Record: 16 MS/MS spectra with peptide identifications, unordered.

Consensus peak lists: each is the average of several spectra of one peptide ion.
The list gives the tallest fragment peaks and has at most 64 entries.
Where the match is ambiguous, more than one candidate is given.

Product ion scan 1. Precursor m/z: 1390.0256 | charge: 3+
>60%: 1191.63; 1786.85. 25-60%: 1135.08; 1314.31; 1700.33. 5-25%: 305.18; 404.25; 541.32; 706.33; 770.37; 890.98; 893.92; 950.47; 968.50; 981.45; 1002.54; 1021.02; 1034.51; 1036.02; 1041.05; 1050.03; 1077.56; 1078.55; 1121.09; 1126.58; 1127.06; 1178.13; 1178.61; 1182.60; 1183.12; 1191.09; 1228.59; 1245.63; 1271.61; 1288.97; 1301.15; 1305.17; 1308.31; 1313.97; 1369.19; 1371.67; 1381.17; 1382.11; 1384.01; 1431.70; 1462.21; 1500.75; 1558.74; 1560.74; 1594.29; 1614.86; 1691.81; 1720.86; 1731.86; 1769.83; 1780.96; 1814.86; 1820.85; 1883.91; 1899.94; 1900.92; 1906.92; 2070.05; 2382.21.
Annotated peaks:
305.18 y3
404.25 y4
541.32 y5
1002.54 y9
1245.63 y12
1431.70 y13
1560.74 y14
1786.85 y16
893.92 y16(2+)
1899.94 y17
950.47 y17(2+)
2070.05 y19
1594.29 y28(2+)
1700.33 y30(2+)
1313.97 y35(3+)
981.45 b9
1720.86 b15
968.50 b17(2+)
1050.03 b18(2+)
1078.55 b19(2+)
1135.08 b20(2+)
2382.21 b21
1191.63 b21(2+)
1369.19 b24(2+)
1462.21 b25(2+)
1228.59 y12-NH3
1769.83 y16-NH3
1691.81 y30-NH3(2+)
1126.58 b20-NH3(2+)
1182.60 b21-H2O(2+)
1183.12 b21-NH3(2+)
1384.01 precursor-H2O(3+)
1127.06 b20-NH3(2+) iso1
1314.31 y35(3+) iso1
1900.92 y17 iso1
Sequence: IDKPEADPDRVKNELSQYGILPEEWGGESQFVHVSAK - 90%
Residues the ladder does not order: I1-D2, K3-D7, P8-D9, R10-L15, S16-Q17, P22-E23, G26-E28, S29-V32, S35-K37

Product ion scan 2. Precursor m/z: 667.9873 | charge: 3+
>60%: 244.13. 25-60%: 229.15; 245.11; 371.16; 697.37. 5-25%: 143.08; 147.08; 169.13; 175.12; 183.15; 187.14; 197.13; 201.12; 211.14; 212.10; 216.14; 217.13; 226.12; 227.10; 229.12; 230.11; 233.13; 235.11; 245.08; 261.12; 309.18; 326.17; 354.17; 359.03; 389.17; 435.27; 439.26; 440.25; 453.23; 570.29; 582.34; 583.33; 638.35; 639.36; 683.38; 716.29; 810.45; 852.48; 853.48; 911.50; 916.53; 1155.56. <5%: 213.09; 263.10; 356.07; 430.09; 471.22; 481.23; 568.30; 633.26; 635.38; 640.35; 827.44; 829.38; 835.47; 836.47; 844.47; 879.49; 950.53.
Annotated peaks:
175.12 y1
435.27 y3
582.34 y4
697.37 y5
810.45 y6
911.50 y7
1155.56 y9
229.12 b2
633.26 b5
716.29 b6-H2O
829.38 b7-H2O
201.12 a2
Sequence: IDM[+15.9949]QETIDETLDFFLR - 99%
Residues the ladder does not order: I1-D2, M3-E5, T6-I7, D8-E9, F14-L15

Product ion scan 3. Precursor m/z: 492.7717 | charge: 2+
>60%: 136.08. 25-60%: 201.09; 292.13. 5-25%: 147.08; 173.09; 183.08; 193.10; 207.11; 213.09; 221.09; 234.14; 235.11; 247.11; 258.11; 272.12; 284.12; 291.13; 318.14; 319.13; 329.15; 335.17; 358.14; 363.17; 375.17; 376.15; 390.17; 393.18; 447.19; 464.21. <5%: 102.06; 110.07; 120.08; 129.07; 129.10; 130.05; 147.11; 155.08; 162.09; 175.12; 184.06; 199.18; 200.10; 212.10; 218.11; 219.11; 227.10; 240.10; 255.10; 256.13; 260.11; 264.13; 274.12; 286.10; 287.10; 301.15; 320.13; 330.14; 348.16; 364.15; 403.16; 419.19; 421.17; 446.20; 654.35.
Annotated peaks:
147.08 y1
218.11 y2
654.35 b6
129.07 y1-H2O
130.05 y1-NH3
200.10 y2-H2O
201.09 y2-NH3
102.06 Imm-E
Sequence: KEDIPALAQ - 90%
Residues the ladder does not order: K1-A6

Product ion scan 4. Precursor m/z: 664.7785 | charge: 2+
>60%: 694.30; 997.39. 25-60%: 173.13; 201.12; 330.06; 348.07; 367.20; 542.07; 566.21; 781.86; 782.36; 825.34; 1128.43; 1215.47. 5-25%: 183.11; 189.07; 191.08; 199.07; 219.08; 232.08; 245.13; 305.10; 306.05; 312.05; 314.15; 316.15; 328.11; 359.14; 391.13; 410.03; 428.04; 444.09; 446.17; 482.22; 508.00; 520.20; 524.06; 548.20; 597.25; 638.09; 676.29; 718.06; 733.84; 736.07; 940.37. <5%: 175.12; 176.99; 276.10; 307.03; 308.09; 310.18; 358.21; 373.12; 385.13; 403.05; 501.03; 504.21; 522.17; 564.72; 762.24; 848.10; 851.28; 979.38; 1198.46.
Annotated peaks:
310.18 y2
367.20 y3
482.22 y4
597.25 y5
694.30 y6
825.34 y7
940.37 y8
997.39 y9
1128.43 y10
564.72 y10(2+)
1215.47 y11
201.12 b2
504.21 b5
676.29 y6-H2O
979.38 y9-H2O
183.11 b2-H2O
314.15 b3-H2O
173.13 a2
189.07 internal MG
191.08 internal SM-CO
219.08 internal SM
276.10 internal SMG
328.11 internal PDD
385.13 internal PDDG
391.13 internal SMGD
548.20 internal PDDGY
Sequence: ISMGDMPDDGYK - 99%
Residues the ladder does not order: Y11-K12

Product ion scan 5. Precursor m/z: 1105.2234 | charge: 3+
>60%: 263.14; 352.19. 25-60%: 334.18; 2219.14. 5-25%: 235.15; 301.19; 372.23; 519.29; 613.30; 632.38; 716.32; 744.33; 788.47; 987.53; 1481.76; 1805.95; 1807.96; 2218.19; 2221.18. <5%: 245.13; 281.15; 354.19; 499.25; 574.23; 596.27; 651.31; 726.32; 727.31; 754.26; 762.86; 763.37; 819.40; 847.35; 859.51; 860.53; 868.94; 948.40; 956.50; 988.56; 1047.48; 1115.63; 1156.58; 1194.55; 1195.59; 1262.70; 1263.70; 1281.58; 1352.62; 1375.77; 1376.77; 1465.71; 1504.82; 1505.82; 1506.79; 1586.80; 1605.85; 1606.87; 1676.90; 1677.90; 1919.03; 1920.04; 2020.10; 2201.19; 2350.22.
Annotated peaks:
716.32 y6
847.35 y7
948.40 y8
1047.48 y9
1194.55 y10
1281.58 y11
1352.62 y12
1465.71 y13
1677.90 y15
Sequence: IISVNGAAAHC[+57.0215]ASVGDIVIIASFVTMPDEEAR - 90%
Residues the ladder does not order: I1-I17, V18-I19, P27-R32

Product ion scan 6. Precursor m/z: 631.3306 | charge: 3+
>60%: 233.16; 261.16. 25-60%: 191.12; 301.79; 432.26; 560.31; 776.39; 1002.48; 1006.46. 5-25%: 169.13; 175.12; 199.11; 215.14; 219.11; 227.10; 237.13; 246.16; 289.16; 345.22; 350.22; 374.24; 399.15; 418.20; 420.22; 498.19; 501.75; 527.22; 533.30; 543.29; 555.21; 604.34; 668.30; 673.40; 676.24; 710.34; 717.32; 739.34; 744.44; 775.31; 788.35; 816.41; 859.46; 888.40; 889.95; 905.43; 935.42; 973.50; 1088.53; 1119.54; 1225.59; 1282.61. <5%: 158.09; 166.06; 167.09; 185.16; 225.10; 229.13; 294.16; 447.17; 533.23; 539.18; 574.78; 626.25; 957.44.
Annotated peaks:
175.12 y1
246.16 y2
345.22 y3
432.26 y4
560.31 y5
673.40 y6
744.44 y7
859.46 y8
973.50 y9
1088.53 y10
1225.59 y11
1282.61 y12
710.34 y13(2+)
816.41 y15(2+)
889.95 y16(2+)
261.16 b2
374.24 b3
574.78 b10(2+)
158.09 y1-NH3
229.13 y2-NH3
543.29 y5-NH3
233.16 a2
237.13 internal VH
294.16 internal VHG
350.22 internal IVH
447.17 internal HGHD
Sequence: IFIVHGHDNDALQSVAR - 99%
Residues the ladder does not order: none

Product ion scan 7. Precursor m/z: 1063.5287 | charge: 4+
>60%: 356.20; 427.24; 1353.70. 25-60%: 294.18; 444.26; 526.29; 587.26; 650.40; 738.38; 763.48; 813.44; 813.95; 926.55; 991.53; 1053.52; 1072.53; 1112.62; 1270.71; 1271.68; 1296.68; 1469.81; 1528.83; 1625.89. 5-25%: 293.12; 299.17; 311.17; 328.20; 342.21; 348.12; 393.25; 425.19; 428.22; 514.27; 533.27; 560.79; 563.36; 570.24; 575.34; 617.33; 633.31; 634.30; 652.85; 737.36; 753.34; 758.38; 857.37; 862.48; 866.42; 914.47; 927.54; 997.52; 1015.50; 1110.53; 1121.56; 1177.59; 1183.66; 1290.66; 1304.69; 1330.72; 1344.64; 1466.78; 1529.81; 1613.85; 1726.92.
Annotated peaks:
294.18 y2
393.25 y3
563.36 y5
650.40 y6
763.48 y7
926.55 y8
1112.62 y9
1183.66 y10
1330.72 y11
1528.83 y13
1625.89 y14
813.44 y14(2+)
1726.92 y15
758.38 b14-NH3(2+)
342.21 internal ILD
356.20 internal ANVA
514.27 internal PPTFA
526.29 internal PSILD
813.95 y14(2+) iso1
927.54 y8 iso1
Sequence: KANVAC[+57.0215]PSILDYSILNDNGSMFNTPPTFAWYLSGLVFK - 90%
Residues the ladder does not order: K1-N23, P26-T27, G34-L35, F37-K38

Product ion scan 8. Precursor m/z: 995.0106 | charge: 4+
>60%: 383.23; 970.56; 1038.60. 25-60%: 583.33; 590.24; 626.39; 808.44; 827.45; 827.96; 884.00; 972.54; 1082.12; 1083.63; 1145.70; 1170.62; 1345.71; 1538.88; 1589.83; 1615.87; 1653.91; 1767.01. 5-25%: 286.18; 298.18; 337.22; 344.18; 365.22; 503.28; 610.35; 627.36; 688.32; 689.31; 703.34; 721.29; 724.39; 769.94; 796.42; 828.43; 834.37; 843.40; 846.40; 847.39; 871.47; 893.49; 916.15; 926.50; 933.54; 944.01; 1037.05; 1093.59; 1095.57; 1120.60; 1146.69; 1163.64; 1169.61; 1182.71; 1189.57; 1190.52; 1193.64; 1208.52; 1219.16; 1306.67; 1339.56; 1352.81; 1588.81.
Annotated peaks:
503.28 y4
970.56 y8
1083.63 y9
1182.71 y10
1352.81 y12
1538.88 y14
769.94 y14(2+)
1653.91 y15
827.45 y15(2+)
1767.01 y16
884.00 y16(2+)
933.54 y17(2+)
1038.60 y19(2+)
1082.12 y20(2+)
1163.64 y21(2+)
590.24 b5
703.34 b6
834.37 b7
1208.52 b11
1339.56 b12
1219.16 y22-NH3(2+)
1190.52 b11-H2O
298.18 internal SPL
827.96 y15(2+) iso1
Sequence: ITDEMLMSASEMLAQYSPLVLN[+0.9840]GEGLVLPELKDIQK - 90%
Residues the ladder does not order: I1-M5, S8-E11, L13-Q15, P18-L19, G23-E24, G25-L26, P29-K32, D33-K36

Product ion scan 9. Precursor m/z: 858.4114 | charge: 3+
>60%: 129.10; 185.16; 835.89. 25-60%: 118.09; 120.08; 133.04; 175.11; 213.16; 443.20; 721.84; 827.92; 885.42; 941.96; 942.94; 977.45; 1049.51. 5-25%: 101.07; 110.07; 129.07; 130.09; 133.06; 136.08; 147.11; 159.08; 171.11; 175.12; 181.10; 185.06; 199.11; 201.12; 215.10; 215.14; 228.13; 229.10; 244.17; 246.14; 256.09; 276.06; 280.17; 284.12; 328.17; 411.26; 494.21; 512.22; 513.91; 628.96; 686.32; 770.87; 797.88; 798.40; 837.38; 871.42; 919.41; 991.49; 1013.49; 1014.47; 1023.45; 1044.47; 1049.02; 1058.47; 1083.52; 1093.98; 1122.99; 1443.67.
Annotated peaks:
118.09 y1
175.11 y2
246.14 y3
919.41 y9
213.16 b2
411.26 b4
827.92 b15(2+)
941.96 b17(2+)
991.49 b18(2+)
1049.02 b19(2+)
228.13 y3-H2O
1023.45 y19-H2O(2+)
185.16 a2
328.17 internal PMV
443.20 internal PMVD
110.07 Imm-H
133.04 Imm-C(cam)
136.08 Imm-Y
1049.51 b19(2+) iso1
Sequence: IVPTVLKEEGC[+57.0215]HGYAPMVDC[+57.0215]AAGV - 90%
Residues the ladder does not order: I1-V2, P3-T4, V5-A15, P16-M17, C20-A21

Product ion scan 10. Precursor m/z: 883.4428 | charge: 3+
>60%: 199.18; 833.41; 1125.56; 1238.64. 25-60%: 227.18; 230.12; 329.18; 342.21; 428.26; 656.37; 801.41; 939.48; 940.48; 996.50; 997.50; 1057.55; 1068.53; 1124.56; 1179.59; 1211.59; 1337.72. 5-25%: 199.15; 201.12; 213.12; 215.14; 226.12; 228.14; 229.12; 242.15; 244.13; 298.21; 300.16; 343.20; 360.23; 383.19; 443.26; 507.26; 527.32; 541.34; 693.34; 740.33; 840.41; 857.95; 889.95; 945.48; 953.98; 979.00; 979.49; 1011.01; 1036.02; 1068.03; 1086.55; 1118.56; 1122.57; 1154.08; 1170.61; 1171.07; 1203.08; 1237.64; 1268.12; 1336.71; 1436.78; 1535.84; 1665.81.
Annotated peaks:
360.23 y3
507.26 y4
693.34 y5
840.41 y6
1665.81 y13
833.41 y13(2+)
889.95 y14(2+)
953.98 y15(2+)
1011.01 y16(2+)
1068.03 y17(2+)
1118.56 y18(2+)
1154.08 y19(2+)
1211.59 y20(2+)
1268.12 y21(2+)
227.18 b2
342.21 b3
343.20 y3-NH3
443.26 y4-CH4SO
801.41 y13-CH4SO(2+)
857.95 y14-CH4SO(2+)
945.48 y15-NH3(2+)
979.00 y16-CH4SO(2+)
1036.02 y17-CH4SO(2+)
1086.55 y18-CH4SO(2+)
1179.59 y20-CH4SO(2+)
1203.08 y20-NH3(2+)
199.18 a2
300.16 internal LDA
979.49 y16-CH4SO(2+) iso1
1068.53 y17(2+) iso1
Sequence: ILDATNNQLPQDRESLFWM[+15.9949]NVK - 99%
Residues the ladder does not order: P10-L16, N20-K22

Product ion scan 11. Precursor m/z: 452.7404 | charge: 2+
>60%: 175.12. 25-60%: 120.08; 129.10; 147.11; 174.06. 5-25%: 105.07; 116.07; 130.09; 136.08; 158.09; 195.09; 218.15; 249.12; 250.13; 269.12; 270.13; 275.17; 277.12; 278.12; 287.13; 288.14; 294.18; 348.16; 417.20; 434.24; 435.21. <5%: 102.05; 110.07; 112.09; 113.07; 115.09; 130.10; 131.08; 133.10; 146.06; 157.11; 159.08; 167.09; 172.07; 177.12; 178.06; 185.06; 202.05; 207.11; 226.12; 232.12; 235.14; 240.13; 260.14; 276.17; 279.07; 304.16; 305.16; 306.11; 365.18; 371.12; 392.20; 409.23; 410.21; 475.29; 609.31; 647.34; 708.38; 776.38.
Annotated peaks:
147.11 y1
218.15 y2
275.17 y3
475.29 y5
647.34 y7
776.38 y8
129.10 y1-H2O
130.09 y1-NH3
240.13 b2-H2O
102.05 Imm-E
276.17 y3 iso1
Sequence: KEGDSIGAK - 90%
Residues the ladder does not order: G3-D4, S5-I6

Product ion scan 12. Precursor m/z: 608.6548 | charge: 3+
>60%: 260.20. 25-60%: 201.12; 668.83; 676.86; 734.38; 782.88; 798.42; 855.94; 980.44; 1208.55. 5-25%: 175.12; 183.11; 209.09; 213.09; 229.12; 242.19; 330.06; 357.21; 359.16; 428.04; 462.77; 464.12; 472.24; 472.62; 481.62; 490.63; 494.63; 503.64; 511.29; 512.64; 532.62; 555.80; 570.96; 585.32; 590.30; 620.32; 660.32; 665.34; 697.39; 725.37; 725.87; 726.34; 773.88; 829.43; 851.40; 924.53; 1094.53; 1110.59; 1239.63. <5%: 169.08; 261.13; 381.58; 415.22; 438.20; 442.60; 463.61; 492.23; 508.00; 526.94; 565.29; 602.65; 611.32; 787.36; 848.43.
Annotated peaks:
260.20 y2
697.39 y6
924.53 y8
462.77 y8(2+)
1110.59 y10
555.80 y10(2+)
1239.63 y11
620.32 y11(2+)
734.38 y13(2+)
798.42 y14(2+)
532.62 y14(3+)
855.94 y15(2+)
570.96 y15(3+)
229.12 b2
357.21 b3
472.24 b4
585.32 b5
725.37 b13(2+)
782.88 b14(2+)
242.19 y2-H2O
611.32 y11-H2O(2+)
773.88 b14-H2O(2+)
201.12 a2
602.65 precursor-H2O(3+)
213.09 internal PD
359.16 internal DKD
438.20 internal PQPD
725.87 b13(2+) iso1
Sequence: IDKDIEGEARPQPDIK - 99%
Residues the ladder does not order: G7-E8, A9-R10, P11-P13, I15-K16

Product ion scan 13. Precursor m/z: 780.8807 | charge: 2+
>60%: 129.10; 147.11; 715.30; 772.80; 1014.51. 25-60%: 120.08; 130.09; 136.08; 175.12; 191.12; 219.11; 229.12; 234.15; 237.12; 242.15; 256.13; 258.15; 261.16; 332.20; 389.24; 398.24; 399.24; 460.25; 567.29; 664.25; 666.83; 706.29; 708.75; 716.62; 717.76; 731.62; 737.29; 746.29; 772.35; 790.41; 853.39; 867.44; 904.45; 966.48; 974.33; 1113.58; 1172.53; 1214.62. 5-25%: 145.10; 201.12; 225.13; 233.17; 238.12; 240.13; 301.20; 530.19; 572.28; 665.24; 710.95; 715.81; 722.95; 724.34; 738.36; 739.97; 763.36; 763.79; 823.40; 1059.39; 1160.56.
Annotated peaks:
147.11 y1
389.24 y3
738.36 y6
853.39 y7
966.48 y8
1160.56 y10
666.83 y12(2+)
724.34 y13(2+)
229.12 b2
823.40 b8
1172.53 b11
129.10 y1-H2O
130.09 y1-NH3
258.15 y2-H2O
201.12 a2
136.08 Imm-Y
Sequence: IDATGHIDYADLEK - 99%
Residues the ladder does not order: A3-T4, G5-H6, Y9-D11, L12-E13

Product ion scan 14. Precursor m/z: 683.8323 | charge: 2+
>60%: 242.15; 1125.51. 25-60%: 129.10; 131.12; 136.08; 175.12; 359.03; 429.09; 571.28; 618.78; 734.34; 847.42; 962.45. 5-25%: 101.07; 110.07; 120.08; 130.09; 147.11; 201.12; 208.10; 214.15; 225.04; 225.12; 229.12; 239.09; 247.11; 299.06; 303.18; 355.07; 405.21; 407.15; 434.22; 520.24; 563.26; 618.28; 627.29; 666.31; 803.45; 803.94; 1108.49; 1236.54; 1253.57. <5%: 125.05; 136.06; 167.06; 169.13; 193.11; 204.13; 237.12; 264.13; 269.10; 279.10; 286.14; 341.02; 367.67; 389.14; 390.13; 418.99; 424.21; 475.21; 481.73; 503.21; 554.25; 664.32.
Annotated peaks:
175.12 y1
303.18 y2
434.22 y3
571.28 y4
734.34 y5
367.67 y5(2+)
847.42 y6
424.21 y6(2+)
962.45 y7
481.73 y7(2+)
1125.51 y8
563.26 y8(2+)
1253.57 y9
627.29 y9(2+)
242.15 b2
405.21 b3
520.24 b4
554.25 y4-NH3
1108.49 y8-NH3
1236.54 y9-NH3
618.28 y9-H2O(2+)
618.78 y9-NH3(2+)
225.12 b2-NH3
503.21 b4-NH3
214.15 a2
201.12 internal DI-CO
229.12 internal DI
269.10 internal HM
279.10 internal YD
407.15 internal QYD
101.07 Imm-Q
110.07 Imm-H
136.08 Imm-Y
Sequence: IQYDIYHMQR - 99%
Residues the ladder does not order: none

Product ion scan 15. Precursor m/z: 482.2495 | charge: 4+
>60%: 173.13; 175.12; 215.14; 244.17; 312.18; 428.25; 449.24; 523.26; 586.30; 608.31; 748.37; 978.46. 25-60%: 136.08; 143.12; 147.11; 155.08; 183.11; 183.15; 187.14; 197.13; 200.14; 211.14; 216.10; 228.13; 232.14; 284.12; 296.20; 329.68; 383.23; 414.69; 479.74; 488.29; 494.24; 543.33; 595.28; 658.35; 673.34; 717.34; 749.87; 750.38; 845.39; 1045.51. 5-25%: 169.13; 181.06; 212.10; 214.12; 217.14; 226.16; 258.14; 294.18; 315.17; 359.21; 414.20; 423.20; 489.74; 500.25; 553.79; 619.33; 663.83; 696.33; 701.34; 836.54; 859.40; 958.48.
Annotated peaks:
175.12 y1
449.24 y3
586.30 y4
717.34 y5
845.39 y6
423.20 y6(2+)
958.48 y7
479.74 y7(2+)
1045.51 y8
523.26 y8(2+)
608.31 y10(2+)
701.34 y12(2+)
749.87 y13(2+)
500.25 y13(3+)
215.14 b2
428.25 b4
414.69 y6-NH3(2+)
663.83 y11-H2O(2+)
197.13 b2-H2O
296.20 b3-H2O
750.38 b8-H2O
187.14 a2
155.08 internal PG
212.10 internal NP
214.12 internal VN
258.14 internal GLS
284.12 internal PGE
315.17 internal TVN
Sequence: ITVNPGEGLSLQMHHHR - 99%
Residues the ladder does not order: I1-T2, V3-N4, G6-E7, G8-L9

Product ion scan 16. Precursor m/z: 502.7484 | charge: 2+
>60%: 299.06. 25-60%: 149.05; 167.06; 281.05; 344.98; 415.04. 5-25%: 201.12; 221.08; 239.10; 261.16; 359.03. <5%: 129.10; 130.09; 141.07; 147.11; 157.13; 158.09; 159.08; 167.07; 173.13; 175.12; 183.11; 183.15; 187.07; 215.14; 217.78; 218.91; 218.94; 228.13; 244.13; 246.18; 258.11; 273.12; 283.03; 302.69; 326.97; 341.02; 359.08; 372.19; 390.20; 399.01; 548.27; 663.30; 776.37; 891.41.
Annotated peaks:
147.11 y1
261.16 y2
390.20 y3
548.27 y5
663.30 y6
776.37 y7
891.41 y8
129.10 y1-H2O
130.09 y1-NH3
244.13 y2-NH3
372.19 y3-H2O
201.12 a2
Sequence: IDLDGTENK - 90%
Residues the ladder does not order: G5-T6

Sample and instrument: The origin of the sample is Escherichia coli. The fragmentation method was HCD.